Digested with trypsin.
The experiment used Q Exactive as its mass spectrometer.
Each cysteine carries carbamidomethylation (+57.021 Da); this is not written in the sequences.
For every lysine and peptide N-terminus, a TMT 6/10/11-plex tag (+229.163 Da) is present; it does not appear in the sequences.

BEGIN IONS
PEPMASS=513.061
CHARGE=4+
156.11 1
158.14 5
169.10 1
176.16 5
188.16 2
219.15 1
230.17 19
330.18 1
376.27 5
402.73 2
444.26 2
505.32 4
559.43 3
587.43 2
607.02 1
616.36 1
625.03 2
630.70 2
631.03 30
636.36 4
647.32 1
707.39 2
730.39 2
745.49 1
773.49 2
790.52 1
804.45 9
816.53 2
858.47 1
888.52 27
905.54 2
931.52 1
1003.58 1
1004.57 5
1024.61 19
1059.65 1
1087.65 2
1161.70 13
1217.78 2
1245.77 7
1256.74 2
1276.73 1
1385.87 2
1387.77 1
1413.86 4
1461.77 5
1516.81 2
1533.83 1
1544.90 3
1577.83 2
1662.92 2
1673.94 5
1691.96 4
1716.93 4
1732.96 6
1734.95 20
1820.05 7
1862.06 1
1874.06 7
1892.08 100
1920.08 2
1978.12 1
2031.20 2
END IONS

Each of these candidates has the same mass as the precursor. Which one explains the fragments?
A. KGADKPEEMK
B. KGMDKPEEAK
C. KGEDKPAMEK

C

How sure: 99%
Assigned peaks:
  230.17 whole tag
  376.27 y1
  402.73 y5++
  505.32 y2
  559.43 a1
  587.43 b1
  636.36 y3
  707.39 y4
  745.49 a3
  773.49 b3
  804.45 y5
  888.52 b4
  1161.70 y6
  1217.78 a5
  1245.77 b5
  1276.73 y7
  1385.87 a7
  1413.86 b7
  1544.90 b8
  1673.94 b9